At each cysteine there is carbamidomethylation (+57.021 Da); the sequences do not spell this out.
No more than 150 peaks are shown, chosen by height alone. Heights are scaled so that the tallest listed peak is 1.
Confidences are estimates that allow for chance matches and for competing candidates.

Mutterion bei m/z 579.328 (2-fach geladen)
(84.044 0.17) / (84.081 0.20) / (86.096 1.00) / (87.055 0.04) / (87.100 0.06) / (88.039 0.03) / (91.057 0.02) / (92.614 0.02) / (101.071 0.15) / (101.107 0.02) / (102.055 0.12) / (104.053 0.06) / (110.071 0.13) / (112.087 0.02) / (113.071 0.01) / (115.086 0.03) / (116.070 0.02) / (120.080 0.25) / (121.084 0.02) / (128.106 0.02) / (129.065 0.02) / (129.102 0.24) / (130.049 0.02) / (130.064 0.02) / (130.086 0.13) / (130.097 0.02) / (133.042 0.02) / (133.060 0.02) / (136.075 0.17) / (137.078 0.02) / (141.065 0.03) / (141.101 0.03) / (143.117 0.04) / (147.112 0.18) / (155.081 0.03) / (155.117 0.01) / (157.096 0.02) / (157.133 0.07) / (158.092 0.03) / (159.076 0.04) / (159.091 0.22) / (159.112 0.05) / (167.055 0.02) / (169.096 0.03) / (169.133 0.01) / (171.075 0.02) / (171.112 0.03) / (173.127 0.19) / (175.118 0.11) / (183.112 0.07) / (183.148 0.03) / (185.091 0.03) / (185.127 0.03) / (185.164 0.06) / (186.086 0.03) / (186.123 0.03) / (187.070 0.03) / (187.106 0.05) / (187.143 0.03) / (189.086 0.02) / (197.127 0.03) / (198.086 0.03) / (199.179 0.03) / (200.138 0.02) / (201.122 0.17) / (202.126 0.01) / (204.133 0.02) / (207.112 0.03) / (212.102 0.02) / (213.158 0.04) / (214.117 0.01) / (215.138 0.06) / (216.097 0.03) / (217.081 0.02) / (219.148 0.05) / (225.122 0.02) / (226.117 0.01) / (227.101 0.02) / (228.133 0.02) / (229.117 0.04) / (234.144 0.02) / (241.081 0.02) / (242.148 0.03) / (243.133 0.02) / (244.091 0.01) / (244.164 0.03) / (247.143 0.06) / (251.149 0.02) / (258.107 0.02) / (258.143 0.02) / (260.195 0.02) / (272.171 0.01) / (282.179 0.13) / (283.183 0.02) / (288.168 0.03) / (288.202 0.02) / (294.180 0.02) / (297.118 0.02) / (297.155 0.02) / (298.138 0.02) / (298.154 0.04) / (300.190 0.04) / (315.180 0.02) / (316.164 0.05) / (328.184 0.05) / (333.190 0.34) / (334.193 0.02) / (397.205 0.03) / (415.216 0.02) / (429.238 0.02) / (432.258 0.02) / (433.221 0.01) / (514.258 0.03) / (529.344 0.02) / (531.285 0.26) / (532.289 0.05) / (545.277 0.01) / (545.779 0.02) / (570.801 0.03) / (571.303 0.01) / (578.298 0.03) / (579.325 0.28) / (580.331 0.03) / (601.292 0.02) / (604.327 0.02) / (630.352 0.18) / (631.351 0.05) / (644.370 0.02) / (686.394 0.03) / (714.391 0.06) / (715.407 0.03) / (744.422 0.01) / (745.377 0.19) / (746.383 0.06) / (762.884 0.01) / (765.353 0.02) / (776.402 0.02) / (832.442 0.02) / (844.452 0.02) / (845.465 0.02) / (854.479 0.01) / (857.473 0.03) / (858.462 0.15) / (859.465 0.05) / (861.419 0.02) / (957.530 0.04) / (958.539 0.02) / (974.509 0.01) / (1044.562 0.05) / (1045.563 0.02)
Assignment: ISVLDVPSATR
P(correct): 0.99
Calculated mass: 1156.6452 Da
Intensity explained: 40%
From protein: Globoside alpha-1,3-N-acetylgalactosaminyltransferase 1-like (LOC115580158, A0A671Y6A9)
Protein positions: 189-199
Taxon: Sparus aurata
Observed mass: 1156.641 Da
Fragment ions:
mz,ion
175.118,y1
531.285,y5
630.352,y6
745.377,y7
858.462,y8
957.530,y9
1044.562,y10
201.122,b2
300.190,b3
158.092,y1-17
514.258,y5-17
183.112,b2-18
282.179,b3-18
173.127,a2
579.325,precursor^2
328.184,internal VLD
415.216,internal SVLD
86.096,imm L/I
88.039,imm D
112.087,imm R-17
87.100,imm L/I 13C
202.126,b2 13C
283.183,b3-18 13C
532.289,y5 13C
631.351,y6 13C
746.383,y7 13C
859.465,y8 13C
958.539,y9 13C
1045.563,y10 13C

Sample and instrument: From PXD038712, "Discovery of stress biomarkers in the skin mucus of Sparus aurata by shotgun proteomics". Organism: Sparus aurata. Sample conditions: material: skin mucus; treatment: hypoxia. Enzymatic digestion was performed using trypsin. Instrument | Q Exactive.